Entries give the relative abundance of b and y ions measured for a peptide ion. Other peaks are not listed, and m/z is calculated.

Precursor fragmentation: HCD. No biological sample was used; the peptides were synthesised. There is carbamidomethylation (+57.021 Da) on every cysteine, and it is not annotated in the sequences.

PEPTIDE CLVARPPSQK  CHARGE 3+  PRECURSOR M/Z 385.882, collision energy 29
Masse 147.113 Int. 25 y1
Masse 274.122 Int. 17 b2
Masse 275.171 Int. 1 y2
Masse 278.658 Int. 1 y5++
Masse 349.194 Int. 1 b6++
Masse 356.709 Int. 5 y6++
Masse 362.203 Int. 3 y3
Masse 373.190 Int. 3 b3
Masse 392.227 Int. 53 y7++
Masse 441.761 Int. 100 y8++
Masse 459.256 Int. 7 y4
Masse 498.303 Int. 16 y9++
Masse 556.309 Int. 25 y5
Masse 712.410 Int. 9 y6
Masse 783.447 Int. 27 y7
Masse 882.516 Int. 5 y8

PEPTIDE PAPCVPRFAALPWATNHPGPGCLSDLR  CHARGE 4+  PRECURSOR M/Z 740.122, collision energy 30
Masse 169.097 Int. 47 b2
Masse 175.119 Int. 5 y1
Masse 266.150 Int. 3 b3
Masse 288.203 Int. 85 y2
Masse 459.229 Int. 5 y8++
Masse 487.740 Int. 2 y9++
Masse 490.262 Int. 1 y4
Masse 525.249 Int. 2 b5
Masse 534.276 Int. 4 b10++
Masse 536.266 Int. 39 y10++
Masse 590.818 Int. 5 b11++
Masse 593.286 Int. 24 y16+++
Masse 604.796 Int. 5 y11++
Masse 629.654 Int. 1 b17+++
Masse 639.345 Int. 2 b12++
Masse 661.817 Int. 1 y12++
Masse 712.341 Int. 8 y13++
Masse 713.363 Int. 2 b20+++
Masse 747.860 Int. 14 y14++
Masse 811.746 Int. 6 y22+++
Masse 818.427 Int. 1 b15++
Masse 820.398 Int. 2 y7
Masse 840.899 Int. 13 y15++
Masse 844.769 Int. 6 y23+++
Masse 889.426 Int. 42 y16++
Masse 898.113 Int. 10 y24+++
Masse 917.451 Int. 9 y8
Masse 925.471 Int. 17 b8
Masse 930.464 Int. 100 y25+++
Masse 945.968 Int. 1 y17++
Masse 954.143 Int. 16 y26+++
Masse 974.472 Int. 11 y9
Masse 1067.546 Int. 3 b10
Masse 1071.525 Int. 62 y10
Masse 1180.630 Int. 9 b11
Masse 1208.584 Int. 5 y11

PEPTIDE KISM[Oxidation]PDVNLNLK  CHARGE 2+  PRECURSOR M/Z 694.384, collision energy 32
Masse 147.113 Int. 44 y1
Masse 242.186 Int. 29 b2
Masse 260.197 Int. 38 y2
Masse 329.218 Int. 13 b3
Masse 344.670 Int. 2 b6++
Masse 374.240 Int. 37 y3
Masse 451.226 Int. 6 b8++
Masse 456.761 Int. 13 y8++
Masse 476.254 Int. 17 b4
Masse 487.324 Int. 19 y4
Masse 507.768 Int. 8 b9++
Masse 530.279 Int. 2 y9++
Masse 564.790 Int. 2 b10++
Masse 601.367 Int. 25 y5
Masse 621.332 Int. 4 b11++
Masse 688.333 Int. 13 b6
Masse 700.435 Int. 25 y6
Masse 787.402 Int. 12 b7
Masse 815.462 Int. 6 y7
Masse 901.445 Int. 31 b8
Masse 912.515 Int. 100 y8
Masse 1014.529 Int. 13 b9
Masse 1059.550 Int. 6 y9
Masse 1128.572 Int. 19 b10
Masse 1146.582 Int. 31 y10
Masse 1241.656 Int. 4 b11
Masse 1259.666 Int. 6 y11

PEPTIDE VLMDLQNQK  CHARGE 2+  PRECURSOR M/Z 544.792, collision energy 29
Masse 147.113 Int. 3 y1
Masse 213.160 Int. 44 b2
Masse 275.171 Int. 2 y2
Masse 344.200 Int. 1 b3
Masse 389.214 Int. 11 y3
Masse 438.716 Int. 6 y7++
Masse 459.227 Int. 3 b4
Masse 495.258 Int. 4 y8++
Masse 517.273 Int. 8 y4
Masse 630.357 Int. 20 y5
Masse 745.384 Int. 42 y6
Masse 876.424 Int. 100 y7
Masse 989.508 Int. 14 y8

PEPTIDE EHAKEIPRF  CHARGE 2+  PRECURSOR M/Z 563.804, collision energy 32
Masse 267.109 Int. 61 b2
Masse 322.187 Int. 1 y2
Masse 338.146 Int. 27 b3
Masse 419.240 Int. 23 y3
Masse 430.753 Int. 3 y7++
Masse 466.241 Int. 3 b4
Masse 481.264 Int. 20 b8++
Masse 499.283 Int. 39 y8++
Masse 532.324 Int. 26 y4
Masse 595.283 Int. 3 b5
Masse 661.367 Int. 48 y5
Masse 708.367 Int. 3 b6
Masse 789.462 Int. 55 y6
Masse 860.499 Int. 100 y7

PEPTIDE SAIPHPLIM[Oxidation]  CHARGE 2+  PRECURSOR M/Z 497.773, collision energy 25
Masse 159.076 Int. 14 b2
Masse 166.053 Int. 20 y1
Masse 272.160 Int. 13 b3
Masse 279.137 Int. 5 y2
Masse 362.197 Int. 4 y6++
Masse 418.739 Int. 11 y7++
Masse 489.274 Int. 21 y4
Masse 506.272 Int. 2 b5
Masse 626.333 Int. 3 y5
Masse 716.409 Int. 5 b7
Masse 723.386 Int. 100 y6
Masse 829.493 Int. 15 b8
Masse 836.470 Int. 17 y7

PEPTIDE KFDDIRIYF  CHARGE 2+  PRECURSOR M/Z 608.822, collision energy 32
Masse 166.086 Int. 5 y1
Masse 276.171 Int. 6 b2
Masse 329.150 Int. 5 y2
Masse 388.208 Int. 4 b6++
Masse 391.198 Int. 5 b3
Masse 444.751 Int. 2 b7++
Masse 506.225 Int. 8 b4
Masse 526.282 Int. 7 b8++
Masse 598.335 Int. 7 y4
Masse 711.419 Int. 72 y5
Masse 775.410 Int. 3 b6
Masse 826.446 Int. 25 y6
Masse 888.494 Int. 2 b7
Masse 941.473 Int. 72 y7
Masse 1051.557 Int. 2 b8
Masse 1088.541 Int. 100 y8